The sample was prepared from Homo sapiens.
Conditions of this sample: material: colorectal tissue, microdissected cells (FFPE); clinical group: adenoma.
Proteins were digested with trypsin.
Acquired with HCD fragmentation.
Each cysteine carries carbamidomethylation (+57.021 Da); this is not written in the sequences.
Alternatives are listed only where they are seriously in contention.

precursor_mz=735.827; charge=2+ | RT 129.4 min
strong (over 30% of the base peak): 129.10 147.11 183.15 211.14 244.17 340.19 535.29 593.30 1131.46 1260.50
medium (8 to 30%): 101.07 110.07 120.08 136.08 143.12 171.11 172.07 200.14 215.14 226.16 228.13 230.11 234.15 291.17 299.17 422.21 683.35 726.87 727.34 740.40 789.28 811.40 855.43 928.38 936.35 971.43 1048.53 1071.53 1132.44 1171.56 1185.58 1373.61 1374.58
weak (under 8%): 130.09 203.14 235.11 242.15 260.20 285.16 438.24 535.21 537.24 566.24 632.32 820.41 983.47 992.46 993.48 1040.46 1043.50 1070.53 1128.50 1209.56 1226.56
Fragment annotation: 147.11 is y1 | 234.15 is y2 | 291.17 is y3 | 438.24 is y4 | 535.29 is y5 | 811.40 is y7 | 971.43 is y8 | 1131.46 is y9 | 566.24 is y9(2+) | 1260.50 is y10 | 1373.61 is y11 | 211.14 is b2 | 340.19 is b3 | 789.28 is b6 | 936.35 is b7 | 129.10 is y1-18 | 130.09 is y1-17 | 183.15 is a2 | 120.08 is immonium F
ID: PLECCEFPFGSK
Est. probability: 99%
Other possibilities: nothing close
Mods: only the fixed ones; Calculated mass: 1469.6319 Da; Backbone bonds with an ion: 11 of 11; Precursor neutral mass: 1469.639 Da; Residues whose order the peaks leave open: none
Probable second peptide in the scan: NGIHDLDNISFPK, 2+, precursor 735.38. Ions: 172.07 is b2 | 244.17 is y2 | 285.16 is b3 | 422.21 is b4 | 537.24 is b5 | 1048.53 is y9